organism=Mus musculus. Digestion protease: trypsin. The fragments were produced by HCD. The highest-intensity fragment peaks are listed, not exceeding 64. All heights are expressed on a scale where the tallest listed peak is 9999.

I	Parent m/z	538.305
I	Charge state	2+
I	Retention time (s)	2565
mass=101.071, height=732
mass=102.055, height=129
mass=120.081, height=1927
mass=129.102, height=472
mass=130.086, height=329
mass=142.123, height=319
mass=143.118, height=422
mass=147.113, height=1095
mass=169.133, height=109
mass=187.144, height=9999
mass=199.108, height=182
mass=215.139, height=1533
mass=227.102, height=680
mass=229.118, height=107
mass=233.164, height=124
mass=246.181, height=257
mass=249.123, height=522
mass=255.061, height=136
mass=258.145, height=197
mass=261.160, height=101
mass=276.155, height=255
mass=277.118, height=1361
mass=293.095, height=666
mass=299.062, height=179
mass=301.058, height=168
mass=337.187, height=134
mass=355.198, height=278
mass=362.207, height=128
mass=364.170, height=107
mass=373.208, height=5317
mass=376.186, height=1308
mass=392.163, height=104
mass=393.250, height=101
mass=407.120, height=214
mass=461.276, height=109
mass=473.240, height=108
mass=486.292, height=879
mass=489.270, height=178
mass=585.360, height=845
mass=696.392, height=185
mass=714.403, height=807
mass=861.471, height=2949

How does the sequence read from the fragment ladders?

The precursor m/z of 538.305 at charge 2+ translates to a neutral mass of 1074.595 Da.

y series, read from the C-terminus, beginning at water plus a proton (19.018):
y1 147.113: +128.095 = K
y2 276.155: +129.042 = E
y3 373.208: +97.053 = P
y4 486.292: +113.084 = L/I
y5 585.360: +99.068 = V
y6 714.403: +129.043 = E
y7 861.471: +147.068 = F
Gap between the last y ion and the whole peptide (MH+): 214.13 = possibly L/I + T

b ladder from the N-terminus, baseline proton = 1.007:
b2 215.139: +214.132 = possibly L/I + T
b3 362.207: +147.068 = F

What the steps support is [gap 214.132]FEVLPEK; they leave the rest open. Leu and Ile weigh the same, so both are written L.

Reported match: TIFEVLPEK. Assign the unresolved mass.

TI accounts for the 214.132 gap (calc. 214.132).
Whole peptide: calculated 1074.596 Da, measured 1074.595.

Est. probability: 99%
Peak annotations: imm. E (102.055); imm. F (120.081); y1-H2O (129.102); y1-NH3 (130.086); y1 (147.113); a2 (187.144); internal PE-CO (199.108); b2 (215.139); internal PE (227.102); internal EV (229.118); internal IF-CO (233.164); internal FE-CO (249.123); y2-H2O (258.145); internal IF (261.160); y2 (276.155); internal FE (277.118); y3-H2O (355.198); b3 (362.207); y3 (373.208); internal FEV (376.186); b4-H2O (473.240); y4 (486.292); internal IFEV (489.270); y5 (585.360); y6-H2O (696.392); y6 (714.403); y7 (861.471)